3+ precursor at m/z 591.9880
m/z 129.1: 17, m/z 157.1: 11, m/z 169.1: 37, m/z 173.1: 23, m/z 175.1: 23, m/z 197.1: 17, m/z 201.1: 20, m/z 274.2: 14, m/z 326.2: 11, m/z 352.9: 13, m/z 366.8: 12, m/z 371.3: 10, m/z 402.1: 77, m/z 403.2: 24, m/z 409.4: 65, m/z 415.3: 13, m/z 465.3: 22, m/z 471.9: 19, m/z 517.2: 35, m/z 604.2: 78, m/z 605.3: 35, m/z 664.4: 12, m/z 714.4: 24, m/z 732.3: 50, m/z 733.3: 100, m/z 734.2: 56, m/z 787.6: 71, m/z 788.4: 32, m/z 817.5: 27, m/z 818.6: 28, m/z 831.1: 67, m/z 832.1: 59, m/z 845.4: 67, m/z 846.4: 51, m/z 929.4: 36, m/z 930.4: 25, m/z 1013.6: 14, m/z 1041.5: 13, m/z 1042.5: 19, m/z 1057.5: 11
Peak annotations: 733.3 y7; 604.2 y6; 402.1 y4; 787.6 y14++; 831.1 y15++; 845.4 b7; 734.2 y7 isotope; 732.3 b6; 929.4 y9; 517.2 y5; 605.3 y6 isotope; 817.5 a7; 930.4 y9 isotope; 714.4 b6-H2O or y13++; 403.2 y4 isotope; 173.1 a2 or y3++; 175.1 y1; 465.3 y9++; 201.1 b2; 1042.5 y10; 471.9 b8++; 274.2 y2; 1041.5 b9; 664.4 y12++; 366.8 b6++; 157.1 y1-H2O
Peptide: LSFVRELPVESDGAVR
Certainty: secure
Other possibilities: none found
PTMs: none; Chemical formula: C78H128N22O25; Calculated mass: 1772.9421 Da; Mass error: +0.0 ppm; From protein: MGC83495 protein (vwa5a.2.L, Q6IND5); Protein positions: 128-143; Organism: Xenopus laevis; Observed mass: 1772.942 Da; Stretches of unproven order: F3-V4, R5-E6, G13-A14

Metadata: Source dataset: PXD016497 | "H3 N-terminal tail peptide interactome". The sample was taken from Xenopus laevis. Recorded for this sample: material: egg extract; extract: biotinylated H3.3 N-terminal tail peptide pull-down, streptavidin beads. Enzyme used for proteolysis: trypsin. Spectra were acquired by HCD fragmentation; the instrument was Orbitrap Fusion. MS2 resolution: low (0.5 m/z tolerance).